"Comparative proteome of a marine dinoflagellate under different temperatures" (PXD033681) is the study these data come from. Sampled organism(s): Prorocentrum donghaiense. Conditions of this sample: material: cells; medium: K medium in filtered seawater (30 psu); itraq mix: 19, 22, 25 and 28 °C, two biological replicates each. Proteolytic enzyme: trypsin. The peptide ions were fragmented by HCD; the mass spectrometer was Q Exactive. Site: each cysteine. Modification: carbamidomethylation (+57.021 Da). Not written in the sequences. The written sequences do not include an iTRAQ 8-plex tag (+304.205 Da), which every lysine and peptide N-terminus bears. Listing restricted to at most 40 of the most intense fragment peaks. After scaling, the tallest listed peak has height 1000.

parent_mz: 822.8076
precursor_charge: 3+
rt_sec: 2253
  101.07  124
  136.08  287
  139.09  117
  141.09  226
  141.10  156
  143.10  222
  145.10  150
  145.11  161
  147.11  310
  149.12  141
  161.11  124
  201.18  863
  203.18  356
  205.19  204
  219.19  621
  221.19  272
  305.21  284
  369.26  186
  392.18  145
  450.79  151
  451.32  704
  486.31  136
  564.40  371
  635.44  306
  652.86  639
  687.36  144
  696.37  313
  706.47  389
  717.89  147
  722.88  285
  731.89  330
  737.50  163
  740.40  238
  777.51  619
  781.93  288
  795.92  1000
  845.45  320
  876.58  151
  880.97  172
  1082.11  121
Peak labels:
- 101.07: Q immonium
- 136.08: Y immonium
- 305.21: cleaved tag
- 369.26: b1(2+)
- 450.79: b2(2+)
- 451.32: y1
- 486.31: b3(2+)
- 564.40: y2
- 635.44: y3
- 652.86: b6(2+)
- 687.36: b7-H2O(2+)
- 696.37: b7(2+)
- 706.47: y4
- 722.88: b8-H2O(2+)
- 731.89: b8(2+)
- 737.50: b1
- 777.51: y5
- 795.92: b9(2+)
- 845.45: b10(2+)
- 876.58: y6
- 880.97: b11(2+)
Match: KYASMDSAQVAAALK (confidence 0.99)
Mods: only the fixed ones; Elemental formula: C88[13C]21H184N27[15N]3O31S; Precursor mass error: -2.9 ppm; Matched intensity: 59%; Cleavages seen: 12 of 14; Order taken from the database: S4-D6